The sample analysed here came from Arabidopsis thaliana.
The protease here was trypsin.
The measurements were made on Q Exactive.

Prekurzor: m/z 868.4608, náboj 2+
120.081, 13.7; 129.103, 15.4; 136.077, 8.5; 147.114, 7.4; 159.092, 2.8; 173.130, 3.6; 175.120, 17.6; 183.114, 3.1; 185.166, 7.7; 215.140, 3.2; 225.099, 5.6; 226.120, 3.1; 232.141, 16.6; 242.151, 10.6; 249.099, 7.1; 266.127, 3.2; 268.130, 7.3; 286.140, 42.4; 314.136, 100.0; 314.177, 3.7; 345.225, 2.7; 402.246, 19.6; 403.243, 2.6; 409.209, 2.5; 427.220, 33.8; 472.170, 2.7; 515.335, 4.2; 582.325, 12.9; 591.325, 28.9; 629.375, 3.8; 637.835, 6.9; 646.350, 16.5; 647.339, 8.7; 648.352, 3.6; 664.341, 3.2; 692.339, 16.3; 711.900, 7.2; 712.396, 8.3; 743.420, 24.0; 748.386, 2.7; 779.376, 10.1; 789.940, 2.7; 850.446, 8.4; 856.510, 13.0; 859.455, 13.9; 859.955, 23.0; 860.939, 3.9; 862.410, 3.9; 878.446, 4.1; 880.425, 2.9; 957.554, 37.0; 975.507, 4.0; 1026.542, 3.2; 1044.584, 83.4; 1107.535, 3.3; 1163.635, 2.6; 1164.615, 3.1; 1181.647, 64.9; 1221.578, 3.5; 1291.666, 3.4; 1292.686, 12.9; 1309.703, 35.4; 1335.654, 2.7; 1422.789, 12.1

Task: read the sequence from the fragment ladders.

Precursor m/z 868.4608 at 2+ works out to 1734.907 Da neutral mass.

y ladder (C-terminus first), start = water + proton (19.018):
y1 175.120: +156.102 = R
y2 232.141: +57.021 = G
y3 345.225: +113.084 = L/I
y4 402.246: +57.021 = G
y5 515.335: +113.089 = L/I
y6 629.375: +114.040 = N
y7 743.420: +114.045 = N
y8 856.510: +113.090 = L/I
y9 957.554: +101.044 = T
y10 1044.584: +87.030 = S
y11 1181.647: +137.063 = H
y12 1309.703: +128.056 = Q
y13 1422.789: +113.086 = L/I
Last y -> MH+ (whole peptide): 313.13 = a gap that this step does not resolve

b series | from N-terminus | start H+ (1.007):
b(n) 314.136: +313.129 = a gap that this step does not resolve
b(n) 427.220: +113.084 = L/I
b(n) 692.339: +265.119 = a gap that could be H + Q
b(n) 779.376: +87.037 = S
b(n) 880.425: +101.049 = T
b(n) 1107.535: +227.110 = a gap that could be L/I + N, or Q + V
b(n) 1221.578: +114.043 = N

Reading, N- to C-terminus: [313.129 Da]LQHSTLNNLGLGR (unresolved stretches are given as masses). L = Leu or Ile.

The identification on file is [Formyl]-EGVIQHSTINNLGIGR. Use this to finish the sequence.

313.129: [Formyl]-EGV, 313.127 by calculation
Peptide mass: 1734.901 Da (calculated).

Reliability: 90%
Annotation: 314.136 (b3), 1044.584 (y10), 1181.647 (y11), 286.140 (a3), 957.554 (y9), 1309.703 (y12), 427.220 (b4), 591.325 (y11++), 743.420 (y7), 859.955 (precursor-NH3++), 402.246 (y4), 175.120 (y1), 232.141 (y2), 646.350 (y12-H2O++), 692.339 (b6), 859.455 (precursor-H2O++), 856.510 (y8), 582.325 (y11-H2O++), 1292.686 (y12-NH3), 1422.789 (y13), 242.151 (internal IQ), 779.376 (b7), 712.396 (y13++ M+1), 711.900 (y13++), 225.099 (internal HS), 515.335 (y5), 975.507 (b9-H2O), 862.410 (b8-H2O), 629.375 (y6), 1221.578 (b11), 1107.535 (b10), 215.140 (internal TI), 266.127 (internal QH), 664.341 (a6), 1164.615 (y11-NH3), 880.425 (b8), 789.940 (y15++), 345.225 (y3), 1163.635 (y11-H2O), 409.209 (b4-H2O)